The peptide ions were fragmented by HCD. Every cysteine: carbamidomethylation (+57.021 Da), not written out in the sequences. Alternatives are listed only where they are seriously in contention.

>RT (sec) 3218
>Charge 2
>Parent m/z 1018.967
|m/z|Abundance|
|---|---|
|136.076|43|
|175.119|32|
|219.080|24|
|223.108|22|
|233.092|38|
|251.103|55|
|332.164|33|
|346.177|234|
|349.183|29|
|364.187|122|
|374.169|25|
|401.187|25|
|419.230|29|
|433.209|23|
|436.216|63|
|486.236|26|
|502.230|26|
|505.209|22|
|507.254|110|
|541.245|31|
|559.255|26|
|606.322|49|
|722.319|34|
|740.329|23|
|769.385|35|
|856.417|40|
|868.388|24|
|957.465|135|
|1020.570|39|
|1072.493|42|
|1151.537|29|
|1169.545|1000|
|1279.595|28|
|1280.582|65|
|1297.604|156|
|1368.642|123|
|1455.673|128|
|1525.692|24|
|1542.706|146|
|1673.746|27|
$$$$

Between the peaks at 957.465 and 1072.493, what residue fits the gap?
Taking the difference yields 115.028, in agreement with aspartate (D), residue mass 115.027.

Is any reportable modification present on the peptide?
Modifications to report: none.

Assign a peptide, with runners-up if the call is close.
YSLMSSAQPDTSYVASSSR 0.99

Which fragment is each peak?
1169.55 (y11), 346.18 (b3-H2O), 1297.60 (y12), 1542.71 (y15), 957.47 (y9), 1455.67 (y14), 1368.64 (y13), 364.19 (b3), 507.25 (y5), 1280.58 (y12-NH3), 436.22 (y4), 251.10 (b2), 606.32 (y6), 136.08 (Y immonium), 1072.49 (y10), 856.42 (y8), 233.09 (b2-H2O), 769.39 (y7), 722.32 (b7-H2O), 332.16 (int(SLM)), 175.12 (y1), 1151.54 (y11-H2O), 349.18 (y3), 1279.60 (y12-H2O), 1673.75 (y16), 374.17 (int(SSAQ)), 868.39 (b8), 1525.69 (y15-NH3), 219.08 (int(MS)), 740.33 (b7), 223.11 (a2)